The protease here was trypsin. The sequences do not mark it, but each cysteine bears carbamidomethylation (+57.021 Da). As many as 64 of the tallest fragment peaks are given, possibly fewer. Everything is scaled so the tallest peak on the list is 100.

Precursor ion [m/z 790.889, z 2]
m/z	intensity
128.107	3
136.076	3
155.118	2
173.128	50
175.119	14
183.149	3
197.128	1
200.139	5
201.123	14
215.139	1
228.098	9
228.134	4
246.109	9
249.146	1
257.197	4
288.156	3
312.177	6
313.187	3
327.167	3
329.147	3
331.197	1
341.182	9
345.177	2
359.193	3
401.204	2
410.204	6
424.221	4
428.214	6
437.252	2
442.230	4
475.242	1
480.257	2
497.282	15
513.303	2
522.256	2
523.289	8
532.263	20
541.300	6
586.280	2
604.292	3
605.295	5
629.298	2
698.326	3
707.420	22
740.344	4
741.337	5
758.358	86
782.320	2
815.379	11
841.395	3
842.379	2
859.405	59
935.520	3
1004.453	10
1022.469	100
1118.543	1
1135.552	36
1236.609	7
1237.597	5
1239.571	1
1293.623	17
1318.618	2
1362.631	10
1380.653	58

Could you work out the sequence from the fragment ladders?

Charge 2+ and m/z 790.889 put the neutral mass of the precursor at 1579.763 Da.

y series, read from the C-terminus, beginning at water plus a proton (19.018):
y1 175.119: +156.101 = R
y2 312.177: +137.058 = H
y3 475.242: +163.065 = Y
y4 532.263: +57.021 = G
y6 758.358: +226.095 = perhaps E + P (order unknown)
y7 859.405: +101.047 = T
y8 1022.469: +163.064 = Y
y9 1135.552: +113.083 = L/I
y10 1236.609: +101.057 = T
y11 1293.623: +57.014 = G
y12 1380.653: +87.030 = S
Taking the last y ion from MH+ leaves 200.12 = perhaps L/I + S, or T + V (order unknown)

b ladder as read from the N-terminus, with a proton (1.007) as the base:
b2 201.123: +200.116 = perhaps L/I + S, or T + V (order unknown)
b3 288.156: +87.033 = S
b4 345.177: +57.021 = G

These steps get as far as (200.116 Da)SGTLYT(226.095 Da)GYHR, leaving the gaps open. Mass does not tell L from I, so L stands for either.

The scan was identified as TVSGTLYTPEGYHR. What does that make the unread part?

Gap 200.116 -> TV (200.116)
Gap 226.095 -> PE (226.095)
The whole peptide comes to 1579.763 Da, against 1579.763 measured.

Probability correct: 99%
Assigned peaks: [(175.119, "y1"), (312.177, "y2"), (475.242, "y3"), (532.263, "y4"), (758.358, "y6"), (859.405, "y7"), (1022.469, "y8"), (1135.552, "y9"), (1236.609, "y10"), (1293.623, "y11"), (1380.653, "y12"), (201.123, "b2"), (288.156, "b3"), (345.177, "b4"), (740.344, "y6-18"), (741.337, "y6-17"), (841.395, "y7-18"), (842.379, "y7-17"), (1004.453, "y8-18"), (1362.631, "y12-18"), (327.167, "b4-18"), (428.214, "b5-18"), (541.300, "b6-18"), (173.128, "a2"), (197.128, "internal-TL-18"), (215.139, "internal-TL"), (228.098, "internal-SGT-18"), (246.109, "internal-SGT"), (359.193, "internal-SGTL"), (136.076, "imm. Y")]